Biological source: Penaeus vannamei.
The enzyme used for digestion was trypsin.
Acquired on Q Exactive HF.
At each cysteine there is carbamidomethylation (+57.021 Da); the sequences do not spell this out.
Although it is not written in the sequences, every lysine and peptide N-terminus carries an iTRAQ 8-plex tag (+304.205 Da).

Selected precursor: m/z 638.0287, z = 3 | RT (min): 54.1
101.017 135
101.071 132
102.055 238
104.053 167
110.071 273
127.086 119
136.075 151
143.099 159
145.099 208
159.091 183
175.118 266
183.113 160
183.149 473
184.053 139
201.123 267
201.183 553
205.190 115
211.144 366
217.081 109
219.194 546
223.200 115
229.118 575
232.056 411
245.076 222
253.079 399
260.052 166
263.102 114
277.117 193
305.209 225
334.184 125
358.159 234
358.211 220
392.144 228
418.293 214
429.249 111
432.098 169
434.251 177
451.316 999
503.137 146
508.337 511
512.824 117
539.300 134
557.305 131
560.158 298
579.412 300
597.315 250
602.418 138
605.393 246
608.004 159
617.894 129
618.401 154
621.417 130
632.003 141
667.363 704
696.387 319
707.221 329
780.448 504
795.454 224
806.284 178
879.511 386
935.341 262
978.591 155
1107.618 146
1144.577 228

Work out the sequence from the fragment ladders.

The precursor has m/z 638.0287 and charge 3+, which gives a neutral mass of 1911.064 Da.

Reading the y ions from the C-terminus, with water plus a proton (19.018) as the start:
y1 451.316: +432.298 = K(+304.21)
y2 508.337: +57.021 = G
y3 621.417: +113.080 = L/I
From the final y ion to the whole peptide (MH+): 1290.65 = an open gap

Take a proton (1.007) as the start and read the b series from the N-terminus:
b1 434.251: +433.244 = E with the terminal +304.21
b2 597.315: +163.064 = Y
b3 696.387: +99.072 = V
b4 795.454: +99.067 = V
b ion 1144.577: +349.123 = maybe W + Y; order not shown

From b 1144.577, y 621.417 and the neutral mass: 147.08 = F

That gives EYVV[349.123 Da]FLGK; these steps do not settle the rest. L is written for L/I.

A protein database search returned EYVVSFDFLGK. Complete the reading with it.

SFD weighs 349.127, for the gap of 349.123.
Its calculated mass is 1911.060 Da, and the precursor gives 1911.064.

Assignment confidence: 0.99
Fragment matches:
* 451.316 = y1
* 508.337 = y2
* 621.417 = y3
* 434.251 = b1
* 597.315 = b2
* 696.387 = b3
* 795.454 = b4
* 1144.577 = b7
* 102.055 = immonium E
* 136.075 = immonium Y
* 305.209 = intact tag